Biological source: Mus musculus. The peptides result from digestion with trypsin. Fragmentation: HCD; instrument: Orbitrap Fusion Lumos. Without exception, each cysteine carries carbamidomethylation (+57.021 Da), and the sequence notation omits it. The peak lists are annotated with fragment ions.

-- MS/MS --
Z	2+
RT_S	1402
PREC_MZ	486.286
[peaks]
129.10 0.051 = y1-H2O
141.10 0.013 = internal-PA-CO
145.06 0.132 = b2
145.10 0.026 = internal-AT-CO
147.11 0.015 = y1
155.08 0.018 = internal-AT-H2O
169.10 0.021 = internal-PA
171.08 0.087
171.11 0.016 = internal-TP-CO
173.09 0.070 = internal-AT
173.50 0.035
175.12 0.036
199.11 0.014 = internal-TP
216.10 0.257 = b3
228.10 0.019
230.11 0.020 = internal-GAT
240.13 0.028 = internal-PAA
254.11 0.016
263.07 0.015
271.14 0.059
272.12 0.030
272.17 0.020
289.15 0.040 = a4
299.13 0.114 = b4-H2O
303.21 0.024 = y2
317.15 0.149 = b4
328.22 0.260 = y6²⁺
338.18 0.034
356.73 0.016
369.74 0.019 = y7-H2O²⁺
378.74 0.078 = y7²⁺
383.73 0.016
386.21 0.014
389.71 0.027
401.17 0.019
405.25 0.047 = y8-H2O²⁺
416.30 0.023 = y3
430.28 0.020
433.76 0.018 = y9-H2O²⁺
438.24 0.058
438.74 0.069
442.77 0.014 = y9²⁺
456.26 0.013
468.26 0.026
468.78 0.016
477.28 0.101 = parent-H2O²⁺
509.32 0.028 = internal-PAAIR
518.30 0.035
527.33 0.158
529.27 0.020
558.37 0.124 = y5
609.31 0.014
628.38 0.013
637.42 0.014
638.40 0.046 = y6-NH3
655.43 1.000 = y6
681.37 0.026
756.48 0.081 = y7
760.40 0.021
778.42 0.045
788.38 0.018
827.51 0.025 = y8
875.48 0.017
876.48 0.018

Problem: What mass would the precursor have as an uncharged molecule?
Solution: First m/z − 1.00728, then × 2: 970.557 Da.

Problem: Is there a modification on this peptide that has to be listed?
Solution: No, none.

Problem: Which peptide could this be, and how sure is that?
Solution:
- SGATPAAIRK, probability 0.99

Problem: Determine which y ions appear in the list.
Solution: y1, y2, y3, y5, y6, y7, y8 and y9.

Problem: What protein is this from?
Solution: Macrophage-capping protein (Capg, Q99LB4), residues 130 to 139.

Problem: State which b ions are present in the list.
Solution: b2, b3 and b4.

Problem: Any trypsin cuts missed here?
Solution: 1 missed, following R9.